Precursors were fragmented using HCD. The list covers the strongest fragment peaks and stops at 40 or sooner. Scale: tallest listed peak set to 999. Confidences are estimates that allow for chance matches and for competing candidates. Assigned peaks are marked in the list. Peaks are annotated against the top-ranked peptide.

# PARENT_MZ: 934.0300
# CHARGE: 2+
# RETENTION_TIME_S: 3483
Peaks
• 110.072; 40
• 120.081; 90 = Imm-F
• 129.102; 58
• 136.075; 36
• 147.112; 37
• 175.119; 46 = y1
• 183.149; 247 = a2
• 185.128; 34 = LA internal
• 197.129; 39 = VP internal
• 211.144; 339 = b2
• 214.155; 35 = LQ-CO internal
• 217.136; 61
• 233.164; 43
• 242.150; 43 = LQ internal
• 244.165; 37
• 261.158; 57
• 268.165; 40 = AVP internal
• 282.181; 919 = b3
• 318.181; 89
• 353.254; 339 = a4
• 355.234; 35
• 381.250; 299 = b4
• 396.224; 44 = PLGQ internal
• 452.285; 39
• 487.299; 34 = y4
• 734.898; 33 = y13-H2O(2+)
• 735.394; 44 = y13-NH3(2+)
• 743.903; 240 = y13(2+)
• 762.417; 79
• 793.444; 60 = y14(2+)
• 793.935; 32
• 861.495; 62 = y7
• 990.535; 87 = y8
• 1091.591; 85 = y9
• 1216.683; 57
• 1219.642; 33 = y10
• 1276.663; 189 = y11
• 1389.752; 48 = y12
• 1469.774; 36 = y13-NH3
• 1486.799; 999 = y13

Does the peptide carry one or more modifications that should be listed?
No, nothing to report.

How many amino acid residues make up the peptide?
The peptide is 17 residues long.

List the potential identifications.
PLAVPLGQTEVFQALQR (90%)

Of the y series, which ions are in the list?
y1, y4, y7, y8, y9, y10, y11, y12, y13 and y14.

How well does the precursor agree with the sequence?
+4.9 ppm, based on a calculated m/z of 934.0254.